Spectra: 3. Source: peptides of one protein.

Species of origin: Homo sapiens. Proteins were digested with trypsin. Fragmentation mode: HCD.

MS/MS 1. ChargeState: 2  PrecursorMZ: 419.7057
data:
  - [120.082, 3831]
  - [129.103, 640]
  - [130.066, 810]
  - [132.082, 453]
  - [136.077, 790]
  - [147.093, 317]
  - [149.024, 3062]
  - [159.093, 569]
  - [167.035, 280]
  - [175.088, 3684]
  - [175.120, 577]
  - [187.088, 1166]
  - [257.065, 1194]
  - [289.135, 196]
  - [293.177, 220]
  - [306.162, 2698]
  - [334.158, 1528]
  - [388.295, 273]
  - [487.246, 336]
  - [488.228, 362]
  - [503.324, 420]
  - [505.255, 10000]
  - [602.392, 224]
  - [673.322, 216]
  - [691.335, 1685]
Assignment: FWSGWR, 0.85
Assigned peaks:
120.082	imm. F
159.093	imm. W
175.120	y1
306.162	a2
334.158	b2
487.246	y4-H2O
488.228	y4-NH3
505.255	y4
673.322	y5-H2O
691.335	y5

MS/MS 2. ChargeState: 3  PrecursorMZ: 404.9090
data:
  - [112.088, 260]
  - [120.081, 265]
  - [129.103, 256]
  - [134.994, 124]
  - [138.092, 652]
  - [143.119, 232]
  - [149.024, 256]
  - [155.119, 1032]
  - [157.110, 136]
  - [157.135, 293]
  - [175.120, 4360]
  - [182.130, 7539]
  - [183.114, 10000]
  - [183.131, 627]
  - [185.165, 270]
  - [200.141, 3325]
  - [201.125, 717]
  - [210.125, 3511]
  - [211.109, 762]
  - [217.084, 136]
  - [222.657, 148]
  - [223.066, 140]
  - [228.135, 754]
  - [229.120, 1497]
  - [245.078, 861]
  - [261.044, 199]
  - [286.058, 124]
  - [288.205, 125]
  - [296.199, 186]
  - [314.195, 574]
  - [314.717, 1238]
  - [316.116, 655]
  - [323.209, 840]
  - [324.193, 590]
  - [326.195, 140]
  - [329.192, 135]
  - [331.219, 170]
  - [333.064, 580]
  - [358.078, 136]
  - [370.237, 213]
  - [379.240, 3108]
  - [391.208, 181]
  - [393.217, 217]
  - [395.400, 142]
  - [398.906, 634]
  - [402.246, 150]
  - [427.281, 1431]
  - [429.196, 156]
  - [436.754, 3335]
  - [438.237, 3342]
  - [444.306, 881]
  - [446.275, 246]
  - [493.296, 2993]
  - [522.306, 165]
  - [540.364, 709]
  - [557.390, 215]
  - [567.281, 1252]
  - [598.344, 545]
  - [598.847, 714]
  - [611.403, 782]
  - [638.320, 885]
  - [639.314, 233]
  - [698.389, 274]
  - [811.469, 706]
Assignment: QVLDEALLRR, 0.99
Assigned peaks:
112.088	imm. R-NH3
157.110	y1-H2O
175.120	y1
200.141	a2
201.125	internal-LD-CO
210.125	b2-H2O
211.109	b2-NH3
217.084	internal-DE-CO
222.657	y3++
228.135	b2
229.120	internal-LD
245.078	internal-DE
314.195	y2-NH3
314.717	y5++
316.116	internal-DEA
323.209	b3-H2O
324.193	b3-NH3
331.219	y2
370.237	y6-H2O++
379.240	y6++
398.906	precursor-H2O+++
427.281	y3-NH3
429.196	internal-LDEA
436.754	y7++
438.237	b4-H2O
444.306	y3
493.296	y8++
540.364	y4-NH3
557.390	y4
567.281	b5-H2O
611.403	y5-NH3
638.320	b6-H2O

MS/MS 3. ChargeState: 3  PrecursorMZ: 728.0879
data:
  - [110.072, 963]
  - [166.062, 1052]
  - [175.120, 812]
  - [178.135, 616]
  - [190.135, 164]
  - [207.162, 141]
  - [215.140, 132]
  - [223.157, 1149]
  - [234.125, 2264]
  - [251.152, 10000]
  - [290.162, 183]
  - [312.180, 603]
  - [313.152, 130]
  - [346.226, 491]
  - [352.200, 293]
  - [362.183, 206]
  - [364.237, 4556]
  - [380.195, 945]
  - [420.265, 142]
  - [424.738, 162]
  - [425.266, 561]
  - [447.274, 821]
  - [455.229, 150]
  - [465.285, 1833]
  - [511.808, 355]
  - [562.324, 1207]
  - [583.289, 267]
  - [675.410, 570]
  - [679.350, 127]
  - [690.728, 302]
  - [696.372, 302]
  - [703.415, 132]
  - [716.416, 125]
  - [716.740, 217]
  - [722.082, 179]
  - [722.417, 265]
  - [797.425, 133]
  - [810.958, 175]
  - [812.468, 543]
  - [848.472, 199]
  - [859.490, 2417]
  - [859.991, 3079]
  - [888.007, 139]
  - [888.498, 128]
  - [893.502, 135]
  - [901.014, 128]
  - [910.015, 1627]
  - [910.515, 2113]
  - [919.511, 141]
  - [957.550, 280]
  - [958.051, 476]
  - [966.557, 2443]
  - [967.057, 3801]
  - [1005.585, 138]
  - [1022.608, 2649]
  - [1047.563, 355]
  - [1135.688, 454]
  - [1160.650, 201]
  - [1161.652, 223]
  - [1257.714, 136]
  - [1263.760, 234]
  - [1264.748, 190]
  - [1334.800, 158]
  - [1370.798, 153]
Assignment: LHLTPSQAAQLPLHLHLHR, 0.99
Assigned peaks:
110.072	imm. H
175.120	y1
215.140	internal-LT
223.157	a2
251.152	b2
312.180	y2
313.152	internal-PSQ
346.226	b3-H2O
352.200	internal-HLT
364.237	b3
424.738	b8++
425.266	y3
447.274	b4-H2O
455.229	internal-PSQAA
465.285	b4
511.808	y8++
562.324	y4
583.289	internal-PSQAAQ
675.410	y5
703.415	y12++
722.082	precursor-H2O+++
722.417	precursor-NH3+++
812.468	y6
848.472	b8
859.490	y15++
859.991	y15++ isotope
901.014	y16-H2O++
910.015	y16++
910.515	y16++ isotope
919.511	b9
957.550	y17-H2O++
958.051	y17-NH3++
966.557	y17++
967.057	y17++ isotope
1005.585	y8-NH3
1022.608	y8
1047.563	b10
1135.688	y9
1160.650	b11
1161.652	b11 isotope
1257.714	b12
1263.760	y10
1334.800	y11
1370.798	b13

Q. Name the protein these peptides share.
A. Mitochondrial mRNA pseudouridine synthase RPUSD3 (RPUSD3, Q6P087).

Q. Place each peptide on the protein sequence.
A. FWSGWR (18-23), QVLDEALLRR (288-297), LHLTPSQAAQLPLHLHLHR (298-316).

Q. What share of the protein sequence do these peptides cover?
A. They cover 35 of 351 residues (10%).